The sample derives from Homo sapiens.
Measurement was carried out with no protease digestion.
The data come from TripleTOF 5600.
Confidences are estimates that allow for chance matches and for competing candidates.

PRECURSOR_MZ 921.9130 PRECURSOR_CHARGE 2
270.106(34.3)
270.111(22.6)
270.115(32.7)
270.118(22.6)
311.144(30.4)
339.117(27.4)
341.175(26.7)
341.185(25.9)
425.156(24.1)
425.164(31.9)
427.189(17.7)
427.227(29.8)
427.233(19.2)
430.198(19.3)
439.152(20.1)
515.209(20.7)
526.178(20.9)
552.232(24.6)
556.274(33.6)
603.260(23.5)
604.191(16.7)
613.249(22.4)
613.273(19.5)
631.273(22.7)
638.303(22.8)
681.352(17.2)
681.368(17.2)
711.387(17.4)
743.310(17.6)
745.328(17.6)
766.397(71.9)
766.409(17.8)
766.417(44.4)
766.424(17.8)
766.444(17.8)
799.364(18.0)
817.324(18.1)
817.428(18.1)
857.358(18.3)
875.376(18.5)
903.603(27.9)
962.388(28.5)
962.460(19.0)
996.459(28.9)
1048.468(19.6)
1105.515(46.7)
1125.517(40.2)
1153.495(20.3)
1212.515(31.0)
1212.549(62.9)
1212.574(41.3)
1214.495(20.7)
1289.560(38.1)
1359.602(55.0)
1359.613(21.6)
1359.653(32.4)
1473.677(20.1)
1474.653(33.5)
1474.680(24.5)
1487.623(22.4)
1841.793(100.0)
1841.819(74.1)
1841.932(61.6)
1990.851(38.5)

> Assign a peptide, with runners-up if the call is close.
GPDVDFSEDDPLEATVH
Probability: 99%

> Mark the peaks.
y4: 427.227
y5: 556.274
y7: 766.409
y9: 996.459
y10: 1125.517
y11: 1212.549
y12: 1359.602
y13: 1474.653
b3: 270.106
b6: 631.273
b9: 962.388
b14: 1487.623
b6-H2O: 613.273
PDVD internal: 427.189